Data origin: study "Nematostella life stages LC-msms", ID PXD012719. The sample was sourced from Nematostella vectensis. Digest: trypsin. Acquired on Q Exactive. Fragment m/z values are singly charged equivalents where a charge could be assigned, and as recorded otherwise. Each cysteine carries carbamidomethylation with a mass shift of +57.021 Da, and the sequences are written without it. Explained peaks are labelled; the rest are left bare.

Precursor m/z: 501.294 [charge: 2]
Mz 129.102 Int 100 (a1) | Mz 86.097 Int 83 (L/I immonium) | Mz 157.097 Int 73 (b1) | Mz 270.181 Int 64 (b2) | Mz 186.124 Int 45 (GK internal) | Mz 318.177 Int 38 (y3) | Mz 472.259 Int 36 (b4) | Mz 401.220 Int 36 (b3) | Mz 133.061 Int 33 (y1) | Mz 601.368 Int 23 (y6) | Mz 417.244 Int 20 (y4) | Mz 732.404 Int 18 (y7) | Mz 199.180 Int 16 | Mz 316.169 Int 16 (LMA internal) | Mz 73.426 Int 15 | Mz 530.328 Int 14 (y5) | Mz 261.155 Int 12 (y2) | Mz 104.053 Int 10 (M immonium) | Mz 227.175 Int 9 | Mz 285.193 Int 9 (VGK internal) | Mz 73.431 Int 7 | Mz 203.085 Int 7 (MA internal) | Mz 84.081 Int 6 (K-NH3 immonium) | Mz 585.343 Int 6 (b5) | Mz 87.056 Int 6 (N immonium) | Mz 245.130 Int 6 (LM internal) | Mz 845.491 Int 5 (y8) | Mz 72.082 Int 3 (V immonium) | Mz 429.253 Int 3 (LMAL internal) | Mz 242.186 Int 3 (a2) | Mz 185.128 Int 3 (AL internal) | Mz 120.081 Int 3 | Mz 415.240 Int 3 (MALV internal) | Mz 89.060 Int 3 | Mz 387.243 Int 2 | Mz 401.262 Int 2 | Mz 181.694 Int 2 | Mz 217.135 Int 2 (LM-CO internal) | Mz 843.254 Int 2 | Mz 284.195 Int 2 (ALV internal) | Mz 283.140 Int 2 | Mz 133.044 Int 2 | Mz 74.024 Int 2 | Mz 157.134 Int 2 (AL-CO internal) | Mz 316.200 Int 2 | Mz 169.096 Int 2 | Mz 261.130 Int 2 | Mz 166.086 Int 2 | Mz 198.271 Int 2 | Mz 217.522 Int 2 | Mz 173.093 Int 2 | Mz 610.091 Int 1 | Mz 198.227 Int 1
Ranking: {"[+43.0058]-LLMALVGKN": "strong"}
Modifications: carbamylation on the N-terminus | Intensity explained: 89% | Bonds covered: 8 of 8 | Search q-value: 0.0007 | Species: Nematostella vectensis